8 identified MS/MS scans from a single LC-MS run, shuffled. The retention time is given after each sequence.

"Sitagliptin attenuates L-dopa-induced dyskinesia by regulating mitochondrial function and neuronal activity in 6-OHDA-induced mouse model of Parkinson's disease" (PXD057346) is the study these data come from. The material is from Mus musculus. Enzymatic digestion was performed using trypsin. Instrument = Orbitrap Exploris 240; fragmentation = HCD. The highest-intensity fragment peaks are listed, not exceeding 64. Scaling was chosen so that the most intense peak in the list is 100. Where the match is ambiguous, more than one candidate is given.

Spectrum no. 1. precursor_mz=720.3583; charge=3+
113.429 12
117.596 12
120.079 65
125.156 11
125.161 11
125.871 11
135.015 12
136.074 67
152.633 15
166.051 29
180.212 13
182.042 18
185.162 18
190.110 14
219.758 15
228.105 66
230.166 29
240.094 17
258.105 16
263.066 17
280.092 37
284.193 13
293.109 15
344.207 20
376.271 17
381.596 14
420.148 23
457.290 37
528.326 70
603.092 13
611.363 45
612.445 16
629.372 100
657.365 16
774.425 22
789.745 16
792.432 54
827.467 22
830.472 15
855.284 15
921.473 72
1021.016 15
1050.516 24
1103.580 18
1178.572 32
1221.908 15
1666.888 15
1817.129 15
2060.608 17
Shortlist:
1. (+229.16)-NIATYEEQLVALFGTNM(+15.99): 0.99
Peaks accounted for:
  120.079 imm(F)
  136.074 imm(Y)
  166.051 y1
  230.166 tag ion
  240.094 internal-EQ-H2O
  258.105 internal-EQ
  263.066 y2-NH3
  280.092 y2
  284.193 internal-LVA
  293.109 internal-YE
  344.207 b1
  420.148 y4-H2O
  457.290 b2
  528.326 b3
  611.363 b4-H2O
  629.372 b4
  774.425 b5-H2O
  792.432 b5
  921.473 b6
  1050.516 b7
  1178.572 b8
RT (min): 128.5

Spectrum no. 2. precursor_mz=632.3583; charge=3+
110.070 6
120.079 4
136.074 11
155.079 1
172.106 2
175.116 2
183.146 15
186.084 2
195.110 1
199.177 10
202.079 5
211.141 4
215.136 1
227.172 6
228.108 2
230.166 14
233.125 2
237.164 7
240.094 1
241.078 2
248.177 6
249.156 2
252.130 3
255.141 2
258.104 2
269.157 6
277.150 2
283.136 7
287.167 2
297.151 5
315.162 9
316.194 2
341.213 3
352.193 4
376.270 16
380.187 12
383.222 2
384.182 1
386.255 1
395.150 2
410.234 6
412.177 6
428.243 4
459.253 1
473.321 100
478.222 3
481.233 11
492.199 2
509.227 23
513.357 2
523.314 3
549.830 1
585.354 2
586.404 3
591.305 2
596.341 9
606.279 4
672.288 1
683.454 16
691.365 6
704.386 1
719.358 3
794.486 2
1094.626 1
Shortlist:
1. LINSLYPPGQEPIPK(+229.16): 0.99
Peaks accounted for:
  136.074 imm(Y)
  155.079 internal-PG
  183.146 internal-PI-CO
  186.084 internal-GQ
  195.110 internal-PP
  199.177 a2
  202.079 internal-NS
  211.141 internal-PI
  227.172 b2
  230.166 tag ion
  237.164 y2++
  240.094 internal-QE-H2O
  249.156 internal-LY-CO
  252.130 internal-PPG
  258.104 internal-QE
  277.150 internal-LY
  283.136 internal-PGQ
  297.151 internal-INS-H2O
  315.162 internal-INS
  341.213 b3
  376.270 y1
  380.187 internal-PPGQ
  410.234 b4-H2O
  412.177 internal-PGQE
  428.243 b4
  473.321 y2
  478.222 internal-NSLY
  509.227 internal-PPGQE
  523.314 b5-H2O
  586.404 y3
  596.341 y9++
  606.279 internal-PPGQEP
  683.454 y4
  704.386 b6
  794.486 y5-H2O
  1094.626 y8
RT (min): 70.3

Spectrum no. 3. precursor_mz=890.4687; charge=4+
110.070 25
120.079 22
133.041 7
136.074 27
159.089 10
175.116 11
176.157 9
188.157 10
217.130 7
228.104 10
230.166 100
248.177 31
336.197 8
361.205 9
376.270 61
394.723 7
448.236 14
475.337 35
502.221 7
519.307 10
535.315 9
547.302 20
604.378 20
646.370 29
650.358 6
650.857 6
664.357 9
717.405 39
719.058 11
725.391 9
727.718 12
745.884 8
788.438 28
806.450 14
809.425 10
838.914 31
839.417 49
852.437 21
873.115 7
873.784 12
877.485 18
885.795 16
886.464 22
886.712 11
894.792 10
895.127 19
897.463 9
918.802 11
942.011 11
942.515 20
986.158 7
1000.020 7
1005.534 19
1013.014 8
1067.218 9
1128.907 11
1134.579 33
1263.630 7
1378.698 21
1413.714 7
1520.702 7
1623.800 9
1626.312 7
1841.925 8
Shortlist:
1. (+229.16)-MSVVAPVREEYADFK(+229.16)PFEQAW(+15.99)EVK(+229.16): 0.90
Peaks accounted for:
  120.079 imm(F)
  136.074 imm(Y)
  159.089 imm(W)
  230.166 tag ion
  361.205 b1
  376.270 y1
  394.723 y4-H2O++
  448.236 b2
  475.337 y2
  502.221 internal-PFEQ
  519.307 a3
  535.315 b8++
  547.302 b3
  604.378 y3
  646.370 b4
  664.357 b10++
  717.405 b5
  727.718 b15+++
  745.884 b11++
  788.438 y4-H2O
  806.450 y4
  838.914 b13++
  839.417 b13++ isotope
  877.485 y5
  894.792 b19+++
  895.127 b19+++ isotope
  942.011 y11++
  942.515 y11++ isotope
  1005.534 y6
  1134.579 y7
  1263.630 y8-H2O
  1378.698 y9
RT (min): 88.2

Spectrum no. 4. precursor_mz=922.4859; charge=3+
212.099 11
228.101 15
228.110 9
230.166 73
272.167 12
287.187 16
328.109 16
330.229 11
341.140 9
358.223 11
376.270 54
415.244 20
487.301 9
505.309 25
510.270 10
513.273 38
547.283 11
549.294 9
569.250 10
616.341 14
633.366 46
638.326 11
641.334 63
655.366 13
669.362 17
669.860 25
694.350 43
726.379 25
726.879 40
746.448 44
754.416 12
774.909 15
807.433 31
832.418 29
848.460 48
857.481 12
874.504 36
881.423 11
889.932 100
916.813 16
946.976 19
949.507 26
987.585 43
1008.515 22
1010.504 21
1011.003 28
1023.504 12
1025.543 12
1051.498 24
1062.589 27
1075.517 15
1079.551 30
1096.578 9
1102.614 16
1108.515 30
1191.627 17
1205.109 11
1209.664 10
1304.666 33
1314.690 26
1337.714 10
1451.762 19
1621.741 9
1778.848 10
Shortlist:
1. (+229.16)-GAGPEIRDAIQNPN(+0.98)DIQLQEK(+229.16): 0.99
Peaks accounted for:
  212.099 internal-NP
  230.166 tag ion
  287.187 b1
  328.109 internal-PN(+0.98)D
  330.229 a2
  358.223 b2
  376.270 y1
  415.244 b3
  487.301 y2-H2O
  505.309 y2
  513.273 b8++
  569.250 internal-PN(+0.98)DIQ
  616.341 y3-NH3
  633.366 y3
  641.334 b5
  669.362 b11++
  669.860 b11++ isotope
  726.379 b12++
  726.879 b12++ isotope
  746.448 y4
  754.416 b6
  774.909 b13++
  832.418 b14++
  857.481 y5-NH3
  874.504 y5
  881.423 b15-NH3++
  889.932 b15++
  916.813 precursor-NH3+++
  987.585 y6
  1008.515 b8-NH3
  1010.504 b17++
  1011.003 b17++ isotope
  1025.543 b8
  1079.551 b9-NH3
  1096.578 b9
  1102.614 y7
  1209.664 b10
  1314.690 y9
  1337.714 b11
  1451.762 b12
  1778.848 b15
RT (min): 64.9

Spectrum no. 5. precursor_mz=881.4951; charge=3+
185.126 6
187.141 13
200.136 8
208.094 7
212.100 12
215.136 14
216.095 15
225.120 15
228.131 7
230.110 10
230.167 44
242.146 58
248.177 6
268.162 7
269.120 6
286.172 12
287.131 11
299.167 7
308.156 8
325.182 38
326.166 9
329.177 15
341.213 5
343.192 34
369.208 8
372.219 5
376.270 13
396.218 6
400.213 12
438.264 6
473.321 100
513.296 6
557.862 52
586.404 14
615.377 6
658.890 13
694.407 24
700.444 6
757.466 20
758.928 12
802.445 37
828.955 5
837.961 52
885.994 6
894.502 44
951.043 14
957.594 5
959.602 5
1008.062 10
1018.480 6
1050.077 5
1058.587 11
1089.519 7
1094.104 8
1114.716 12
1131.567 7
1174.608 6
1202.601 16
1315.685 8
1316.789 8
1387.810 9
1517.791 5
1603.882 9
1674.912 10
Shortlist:
1. LQTLATNLLASEASDK(+229.16)GNLPK(+229.16): 0.99
Peaks accounted for:
  185.126 internal-LA
  187.141 internal-TL-CO
  200.136 internal-NL-CO
  212.100 internal-QT-H2O
  215.136 internal-TL
  216.095 internal-TN
  225.120 b2-NH3
  228.131 internal-NL
  230.110 internal-QT
  230.167 tag ion
  242.146 b2
  268.162 internal-TLA-H2O
  269.120 internal-ATN-H2O
  286.172 internal-TLA
  287.131 internal-ATN
  325.182 b3-H2O
  326.166 b3-NH3
  329.177 internal-TNL
  341.213 internal-NLL
  343.192 b3
  376.270 y1
  400.213 internal-LATN
  438.264 b4-H2O
  473.321 y2
  557.862 y6++
  586.404 y3
  615.377 y7++
  658.890 y8++
  694.407 y9++
  700.444 y4
  757.466 y5
  758.928 y10++
  802.445 y11++
  828.955 y12-H2O++
  837.961 y12++
  885.994 y13-NH3++
  894.502 y13++
  951.043 y14++
  1008.062 y15++
  1050.077 y16-NH3++
  1058.587 y16++
  1094.104 y17++
  1114.716 y6
  1387.810 y9
  1603.882 y11
  1674.912 y12
RT (min): 73.4

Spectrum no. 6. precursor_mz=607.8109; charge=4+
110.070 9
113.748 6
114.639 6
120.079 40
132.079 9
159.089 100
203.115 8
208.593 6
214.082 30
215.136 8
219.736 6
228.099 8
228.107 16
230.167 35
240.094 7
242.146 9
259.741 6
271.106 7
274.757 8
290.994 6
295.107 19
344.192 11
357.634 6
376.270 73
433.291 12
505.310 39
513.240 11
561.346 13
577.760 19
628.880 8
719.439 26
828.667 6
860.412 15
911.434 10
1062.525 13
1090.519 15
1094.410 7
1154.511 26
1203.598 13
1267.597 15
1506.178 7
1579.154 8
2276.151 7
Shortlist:
1. FM(+15.99)LFREANELQQWITEK(+229.16): 0.99
Peaks accounted for:
  120.079 imm(F)
  159.089 imm(W)
  215.136 internal-IT
  230.167 tag ion
  242.146 internal-LQ
  295.107 b2
  344.192 b3-CH4SO
  376.270 y1
  505.310 y2
  513.240 b8++
  577.760 b9++
  719.439 y4
  911.434 b7
  1090.519 b9-CH4SO
  1154.511 b9
  1203.598 b10-CH4SO
  1267.597 b10
RT (min): 98.6

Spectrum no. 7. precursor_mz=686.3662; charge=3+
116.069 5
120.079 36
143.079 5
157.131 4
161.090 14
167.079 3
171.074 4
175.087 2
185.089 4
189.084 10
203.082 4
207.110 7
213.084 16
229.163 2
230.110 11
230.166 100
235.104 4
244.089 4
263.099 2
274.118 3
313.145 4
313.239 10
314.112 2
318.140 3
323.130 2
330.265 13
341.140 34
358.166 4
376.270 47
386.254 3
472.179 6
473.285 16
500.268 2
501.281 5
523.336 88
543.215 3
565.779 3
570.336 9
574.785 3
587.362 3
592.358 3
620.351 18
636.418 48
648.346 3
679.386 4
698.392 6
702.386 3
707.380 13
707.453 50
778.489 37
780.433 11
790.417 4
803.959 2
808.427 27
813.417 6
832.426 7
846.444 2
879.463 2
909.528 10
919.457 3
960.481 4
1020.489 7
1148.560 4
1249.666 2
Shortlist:
1. TSFDK(+229.16)PDQMAALFK(+229.16): 0.99
Peaks accounted for:
  120.079 imm(F)
  143.079 internal-AA
  161.090 a2
  171.074 b2-H2O
  175.087 internal-MA-CO
  185.089 internal-PD-CO
  189.084 b2
  203.082 internal-MA
  207.110 internal-SF-CO
  213.084 internal-PD
  230.166 tag ion
  235.104 internal-SF
  244.089 internal-DQ
  263.099 internal-FD
  274.118 internal-MAA
  318.140 b3-H2O
  341.140 internal-PDQ
  376.270 y1
  472.179 internal-PDQM
  473.285 internal-DK(+229.16)
  523.336 y2
  543.215 internal-PDQMA
  565.779 b8-H2O++
  570.336 internal-DK(+229.16)P
  574.785 b8++
  620.351 internal-FDK(+229.16)
  636.418 y3
  698.392 internal-K(+229.16)PDQ
  707.380 internal-SFDK(+229.16)
  707.453 y4
  778.489 y5
  780.433 a5
  790.417 b5-H2O
  803.959 y10++
  808.427 b5
  909.528 y6
  1148.560 b8
  1249.666 y9
RT (min): 74.9

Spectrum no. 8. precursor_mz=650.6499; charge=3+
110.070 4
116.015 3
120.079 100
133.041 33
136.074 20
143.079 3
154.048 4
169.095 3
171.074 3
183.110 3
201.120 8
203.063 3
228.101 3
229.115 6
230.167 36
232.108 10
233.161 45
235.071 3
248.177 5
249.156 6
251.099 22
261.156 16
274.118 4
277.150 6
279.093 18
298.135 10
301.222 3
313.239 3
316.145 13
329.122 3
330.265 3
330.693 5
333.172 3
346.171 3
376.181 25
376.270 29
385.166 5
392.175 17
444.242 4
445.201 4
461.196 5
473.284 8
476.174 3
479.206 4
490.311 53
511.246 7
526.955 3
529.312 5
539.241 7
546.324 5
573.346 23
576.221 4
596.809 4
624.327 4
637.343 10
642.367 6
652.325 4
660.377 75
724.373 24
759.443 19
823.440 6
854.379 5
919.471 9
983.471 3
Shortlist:
1. FLDYLSDLC(+57.02)VSM(+15.99)NK(+229.16): 0.99
Peaks accounted for:
  120.079 imm(F)
  133.041 imm(C(cam))
  136.074 imm(Y)
  183.110 internal-LS-H2O
  201.120 internal-LS
  203.063 internal-SD
  229.115 internal-LD
  230.167 tag ion
  233.161 a2
  235.071 internal-SM(+15.99)
  249.156 internal-YL-CO
  251.099 internal-DY-CO
  261.156 b2
  274.118 internal-LC(+57.02)
  277.150 internal-YL
  279.093 internal-DY
  298.135 internal-LSD-H2O
  316.145 internal-LSD
  376.181 b3
  376.270 y1
  392.175 internal-LDY
  473.284 y2-NH3
  476.174 internal-SDLC(+57.02)
  479.206 internal-DYLS
  490.311 y2
  511.246 a4
  539.241 b4
  573.346 y3-CH4SO
  624.327 a5
  637.343 y3
  652.325 b5
  660.377 y4-CH4SO
  724.373 y4
  759.443 y5-CH4SO
  823.440 y5
  854.379 b7
  919.471 y6-CH4SO
  983.471 y6
RT (min): 90.9